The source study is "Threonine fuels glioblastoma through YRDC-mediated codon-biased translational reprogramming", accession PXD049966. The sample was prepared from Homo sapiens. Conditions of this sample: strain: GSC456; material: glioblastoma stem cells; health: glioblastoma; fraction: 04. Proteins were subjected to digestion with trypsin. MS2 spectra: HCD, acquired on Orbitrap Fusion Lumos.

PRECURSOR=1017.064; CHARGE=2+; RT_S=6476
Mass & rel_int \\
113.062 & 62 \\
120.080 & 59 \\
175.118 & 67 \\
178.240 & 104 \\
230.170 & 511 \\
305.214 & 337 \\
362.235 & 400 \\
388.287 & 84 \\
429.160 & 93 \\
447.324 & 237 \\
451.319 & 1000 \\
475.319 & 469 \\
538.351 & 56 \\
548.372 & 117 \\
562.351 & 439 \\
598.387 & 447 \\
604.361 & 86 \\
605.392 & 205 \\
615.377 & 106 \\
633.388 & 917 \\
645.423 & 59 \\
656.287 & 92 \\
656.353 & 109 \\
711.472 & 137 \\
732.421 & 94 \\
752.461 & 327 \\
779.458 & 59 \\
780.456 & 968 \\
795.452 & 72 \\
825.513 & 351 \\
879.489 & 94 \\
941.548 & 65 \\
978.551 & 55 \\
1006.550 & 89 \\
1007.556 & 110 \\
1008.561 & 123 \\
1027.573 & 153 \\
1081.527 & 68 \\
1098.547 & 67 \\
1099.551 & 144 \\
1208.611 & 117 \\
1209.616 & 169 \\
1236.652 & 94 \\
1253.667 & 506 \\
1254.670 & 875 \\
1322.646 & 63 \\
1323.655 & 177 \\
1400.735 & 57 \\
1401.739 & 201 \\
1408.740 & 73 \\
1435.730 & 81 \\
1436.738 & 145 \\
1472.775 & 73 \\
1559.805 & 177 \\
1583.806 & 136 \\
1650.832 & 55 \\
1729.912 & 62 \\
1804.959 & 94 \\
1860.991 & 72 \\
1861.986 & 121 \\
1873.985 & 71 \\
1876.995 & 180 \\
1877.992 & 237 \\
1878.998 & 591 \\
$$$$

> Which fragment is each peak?
| m/z | ion |
|---|---|
| 451.319 | y1 |
| 598.387 | y2 |
| 711.472 | y3 |
| 825.513 | y4 |
| 1027.573 | y6 |
| 1253.667 | y8 |
| 1400.735 | y9 |
| 362.235 | b1 |
| 475.319 | b2 |
| 562.351 | b3 |
| 633.388 | b4 |
| 780.456 | b5 |
| 1006.550 | b7 |
| 1208.611 | b9 |
| 1322.646 | b10 |
| 1435.730 | b11 |
| 1236.652 | y8-NH3 |
| 615.377 | b4-H2O |
| 447.324 | a2 |
| 605.392 | a4 |
| 752.461 | a5 |
| 429.160 | internal-PESD |
| 656.287 | internal-PESDNL |
| 120.080 | immonium F |
| 305.214 | whole tag |
| 1007.556 | b7+i |
| 1008.561 | b7+2i |
| 1209.616 | b9+i |

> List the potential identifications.
[TMTpro]-GISAFPESDNLFK[TMTpro] [0.99]
Another precursor seems to contribute: [TMTpro]-ALDQFVNFSEQK[TMTpro]/2 at m/z 1017.56, with b3 604.361, b4 732.421, y4 795.452, b5 879.489, b6 978.551, b11 1583.806